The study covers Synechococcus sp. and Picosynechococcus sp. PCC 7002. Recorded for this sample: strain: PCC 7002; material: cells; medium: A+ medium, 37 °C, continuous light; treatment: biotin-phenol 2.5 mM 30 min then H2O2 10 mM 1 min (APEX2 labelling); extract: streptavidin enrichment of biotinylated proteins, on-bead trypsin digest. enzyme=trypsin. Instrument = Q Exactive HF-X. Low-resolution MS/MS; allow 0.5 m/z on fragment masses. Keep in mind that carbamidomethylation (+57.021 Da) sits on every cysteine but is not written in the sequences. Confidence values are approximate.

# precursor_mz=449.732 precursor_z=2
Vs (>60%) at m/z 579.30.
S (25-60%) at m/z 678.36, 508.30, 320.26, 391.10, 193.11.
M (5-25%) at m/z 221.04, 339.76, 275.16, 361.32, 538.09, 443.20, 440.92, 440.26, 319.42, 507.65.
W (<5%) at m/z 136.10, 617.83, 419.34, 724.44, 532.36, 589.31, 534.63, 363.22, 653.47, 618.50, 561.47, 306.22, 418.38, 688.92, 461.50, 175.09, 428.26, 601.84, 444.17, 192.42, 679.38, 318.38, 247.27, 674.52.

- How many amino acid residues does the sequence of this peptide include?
  It has 7 residues.

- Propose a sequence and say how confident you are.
  1) GYVAFWR	firm

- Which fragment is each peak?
  - y4, 579.30
- y5, 678.36
- y3, 508.30
- b3, 320.26
- b4, 391.10
- a2, 193.11
- b2, 221.04
- y5^2, 339.76
- y2, 361.32
- b5, 538.09
- p-H2O^2, 440.92
- immonium Y, 136.10
- b6, 724.44
- a4, 363.22
- y1, 175.09
- y5+i, 679.38